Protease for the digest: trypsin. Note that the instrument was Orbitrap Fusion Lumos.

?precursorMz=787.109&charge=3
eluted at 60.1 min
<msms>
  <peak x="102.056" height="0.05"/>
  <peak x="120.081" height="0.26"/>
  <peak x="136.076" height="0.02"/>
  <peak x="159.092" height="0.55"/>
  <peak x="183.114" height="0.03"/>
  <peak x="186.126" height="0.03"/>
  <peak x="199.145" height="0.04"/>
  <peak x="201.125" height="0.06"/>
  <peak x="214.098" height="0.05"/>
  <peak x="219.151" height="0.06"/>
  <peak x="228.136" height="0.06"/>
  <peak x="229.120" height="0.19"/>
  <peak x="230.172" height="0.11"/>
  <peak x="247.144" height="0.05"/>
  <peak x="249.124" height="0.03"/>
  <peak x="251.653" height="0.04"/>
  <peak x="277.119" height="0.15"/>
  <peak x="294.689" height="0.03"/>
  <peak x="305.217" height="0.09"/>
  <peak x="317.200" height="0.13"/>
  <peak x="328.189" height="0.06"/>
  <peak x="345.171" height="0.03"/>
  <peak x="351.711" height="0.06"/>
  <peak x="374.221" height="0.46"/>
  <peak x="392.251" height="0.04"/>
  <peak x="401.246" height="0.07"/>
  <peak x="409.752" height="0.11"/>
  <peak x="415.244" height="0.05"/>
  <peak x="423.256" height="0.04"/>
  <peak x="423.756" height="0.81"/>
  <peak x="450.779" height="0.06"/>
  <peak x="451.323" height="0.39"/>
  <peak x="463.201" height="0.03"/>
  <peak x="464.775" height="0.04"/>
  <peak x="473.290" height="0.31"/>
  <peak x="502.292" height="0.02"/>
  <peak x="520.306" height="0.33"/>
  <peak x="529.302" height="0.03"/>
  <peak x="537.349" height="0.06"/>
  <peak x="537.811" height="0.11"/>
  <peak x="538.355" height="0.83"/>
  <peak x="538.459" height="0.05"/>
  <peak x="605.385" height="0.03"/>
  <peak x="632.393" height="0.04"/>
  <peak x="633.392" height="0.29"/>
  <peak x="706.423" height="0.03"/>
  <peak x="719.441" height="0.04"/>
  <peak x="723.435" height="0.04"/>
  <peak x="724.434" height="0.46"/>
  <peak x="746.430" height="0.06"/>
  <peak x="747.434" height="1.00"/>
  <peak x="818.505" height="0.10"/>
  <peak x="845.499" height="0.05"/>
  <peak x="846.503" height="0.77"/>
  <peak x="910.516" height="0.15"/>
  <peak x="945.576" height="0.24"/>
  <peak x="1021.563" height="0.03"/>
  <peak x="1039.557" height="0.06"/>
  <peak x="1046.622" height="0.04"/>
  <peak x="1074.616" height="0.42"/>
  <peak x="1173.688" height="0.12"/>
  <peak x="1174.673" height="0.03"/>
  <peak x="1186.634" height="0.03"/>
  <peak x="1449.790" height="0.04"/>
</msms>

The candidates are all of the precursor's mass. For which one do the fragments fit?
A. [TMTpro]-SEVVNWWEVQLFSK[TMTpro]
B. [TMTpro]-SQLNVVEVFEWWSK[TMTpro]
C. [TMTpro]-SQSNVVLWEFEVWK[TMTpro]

Choice B, [TMTpro]-SQLNVVEVFEWWSK[TMTpro]. Ion matches (b and y): 3 for A, 15 for B and 3 for C.

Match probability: 99%
Peaks accounted for:
451.323 y1
538.355 y2
724.434 y3
910.516 y4
1039.557 y5
1186.634 y6
392.251 b1
520.306 b2
633.392 b3
747.434 b4
846.503 b5
945.576 b6
1074.616 b7
1173.688 b8
1449.790 b10
706.423 y3-18
502.292 b2-18
719.441 a4
818.505 a5
1046.622 a7
199.145 VV internal
201.125 VE-28 internal
219.151 VF-28 internal
228.136 LN internal
229.120 VE internal
247.144 VF internal
249.124 FE-28 internal
277.119 FE internal
328.189 VVE internal
463.201 FEW internal
102.056 Imm-E
120.081 Imm-F
159.092 Imm-W
305.217 intact tag